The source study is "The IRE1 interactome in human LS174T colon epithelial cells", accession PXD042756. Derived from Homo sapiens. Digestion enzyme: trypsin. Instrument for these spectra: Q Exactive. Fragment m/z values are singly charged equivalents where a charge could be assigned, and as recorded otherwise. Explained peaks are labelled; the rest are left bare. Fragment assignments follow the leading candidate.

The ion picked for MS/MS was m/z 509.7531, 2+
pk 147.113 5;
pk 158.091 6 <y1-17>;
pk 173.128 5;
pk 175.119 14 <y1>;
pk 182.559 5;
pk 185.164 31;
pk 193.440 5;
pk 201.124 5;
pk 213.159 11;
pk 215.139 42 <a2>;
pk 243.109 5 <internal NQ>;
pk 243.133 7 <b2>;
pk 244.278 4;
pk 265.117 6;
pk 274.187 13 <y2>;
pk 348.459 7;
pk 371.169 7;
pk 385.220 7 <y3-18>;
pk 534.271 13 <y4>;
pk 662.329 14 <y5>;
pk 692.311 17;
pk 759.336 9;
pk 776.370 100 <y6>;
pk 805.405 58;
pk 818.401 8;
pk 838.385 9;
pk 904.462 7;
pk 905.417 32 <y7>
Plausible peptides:
1. LENQMEVR, confident
Modified residues: none; Elemental formula: C41H71N13O15S; Theoretical neutral mass: 1017.4913 Da; Error: +0.3 ppm; Intensity explained: 56%; Source protein: Spectrin beta chain, non-erythrocytic 1 (SPTBN1, Q01082); Residues: 1425-1432; Species: Homo sapiens; Precursor neutral mass: 1017.492 Da; Peptide ends: one end was not made by the enzyme